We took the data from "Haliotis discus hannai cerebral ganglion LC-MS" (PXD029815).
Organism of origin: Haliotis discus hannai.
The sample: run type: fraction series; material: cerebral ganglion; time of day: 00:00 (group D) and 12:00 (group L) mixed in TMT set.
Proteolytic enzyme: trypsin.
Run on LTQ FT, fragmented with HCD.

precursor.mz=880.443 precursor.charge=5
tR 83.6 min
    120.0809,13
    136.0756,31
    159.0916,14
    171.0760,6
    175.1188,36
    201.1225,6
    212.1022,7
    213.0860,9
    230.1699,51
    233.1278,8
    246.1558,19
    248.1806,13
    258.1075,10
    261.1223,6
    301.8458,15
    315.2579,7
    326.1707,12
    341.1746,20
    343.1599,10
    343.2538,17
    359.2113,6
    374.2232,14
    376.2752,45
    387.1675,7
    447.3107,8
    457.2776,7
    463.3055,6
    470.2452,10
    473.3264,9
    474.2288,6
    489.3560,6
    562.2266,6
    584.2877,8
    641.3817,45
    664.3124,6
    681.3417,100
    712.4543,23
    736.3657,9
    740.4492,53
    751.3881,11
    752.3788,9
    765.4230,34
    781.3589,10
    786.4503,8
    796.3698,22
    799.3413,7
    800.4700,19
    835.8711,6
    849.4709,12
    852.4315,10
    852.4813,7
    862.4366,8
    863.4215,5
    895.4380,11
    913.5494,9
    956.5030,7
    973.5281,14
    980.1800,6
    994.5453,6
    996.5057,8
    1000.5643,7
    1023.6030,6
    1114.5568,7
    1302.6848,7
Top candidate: [+229.1629]-GSPIGVPYWDWTK[+229.1629]PM[+15.9949]THLPDLAASEDYVDPNGHTR selected as M+1 0.50; or [+229.1629]-GSPIGVPYWDWTK[+229.1629]P[+15.9949]MTHLPDLAASEDYVDPNGHTR selected as M+1 0.20; or [+229.1629]-GSPIGVPYWDWTK[+229.1629]PMTHLP[+15.9949]DLAASEDYVDPNGHTR selected as M+1 0.20; or another sequence or form 0.10
Positional isomers that this scan does not fully resolve.
Precursor neutral mass: 4397.179 Da (M+1 peak)
Peak labels (top candidate):
- y6, 681.34
- b6, 740.45
- whole tag, 230.17
- b5, 641.38
- y1, 175.12
- imm. Y, 136.08
- a6, 712.45
- y7, 796.37
- y6 2+, 341.17
- b2, 374.22
- b13 2+, 973.53
- imm. W, 159.09
- int(LPD), 326.17
- y8, 895.44
- y4, 470.25
- int(PD), 213.09
- int(PY-CO), 233.13
- y5, 584.29
- int(PN), 212.10
- b8, 1000.56
- int(PYWD), 562.23
- int(PY), 261.12
- y6-NH3, 664.31